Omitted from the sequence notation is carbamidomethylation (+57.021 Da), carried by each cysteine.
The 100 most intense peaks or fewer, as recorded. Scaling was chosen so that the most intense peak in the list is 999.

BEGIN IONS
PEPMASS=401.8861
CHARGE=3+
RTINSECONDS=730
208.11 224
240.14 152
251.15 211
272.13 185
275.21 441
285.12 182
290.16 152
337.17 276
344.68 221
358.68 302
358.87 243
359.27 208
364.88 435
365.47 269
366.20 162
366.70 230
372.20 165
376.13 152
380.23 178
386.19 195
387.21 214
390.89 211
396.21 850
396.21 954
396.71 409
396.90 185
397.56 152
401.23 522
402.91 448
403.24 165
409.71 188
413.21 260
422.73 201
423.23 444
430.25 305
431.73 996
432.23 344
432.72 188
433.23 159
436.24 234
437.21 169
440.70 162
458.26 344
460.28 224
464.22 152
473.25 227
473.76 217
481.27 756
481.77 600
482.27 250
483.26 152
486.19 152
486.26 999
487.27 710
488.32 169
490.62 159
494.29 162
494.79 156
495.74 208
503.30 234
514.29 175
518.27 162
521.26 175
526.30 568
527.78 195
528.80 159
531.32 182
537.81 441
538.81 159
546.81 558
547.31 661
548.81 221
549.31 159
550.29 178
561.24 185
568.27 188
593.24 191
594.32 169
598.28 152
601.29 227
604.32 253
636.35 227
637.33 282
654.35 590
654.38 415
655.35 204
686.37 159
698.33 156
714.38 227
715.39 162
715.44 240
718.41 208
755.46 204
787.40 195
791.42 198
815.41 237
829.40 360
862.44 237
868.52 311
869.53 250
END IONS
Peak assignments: 413.21 y3, 526.30 y4, 654.35 y5, 791.42 y6, 396.21 y6(2+), 862.44 y7, 431.73 y7(2+), 481.27 y8(2+), 537.81 y9(2+), 358.87 y9(3+), 550.29 b5, 636.35 y5-18, 637.33 y5-17, 387.21 y6-18(2+), 422.73 y7-18(2+), 528.80 y9-18(2+), 396.71 y6(2+) 13C, 432.23 y7(2+) 13C, 481.77 y8(2+) 13C, 655.35 y5 13C
Peptide call: ELVAHQLHEK
Estimated confidence: almost certain
Modifications: none; Calculated monoisotopic mass: 1202.6408 Da; Matched intensity: 28%; Precursor neutral mass: 1202.636 Da

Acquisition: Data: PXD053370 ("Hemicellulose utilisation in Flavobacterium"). Species of origin: Flavobacterium sp. F52. Experimental condition: material: whole cells; medium: minimal A medium with glucose. The protease here was trypsin. Measurements were performed with Orbitrap Fusion as the instrument.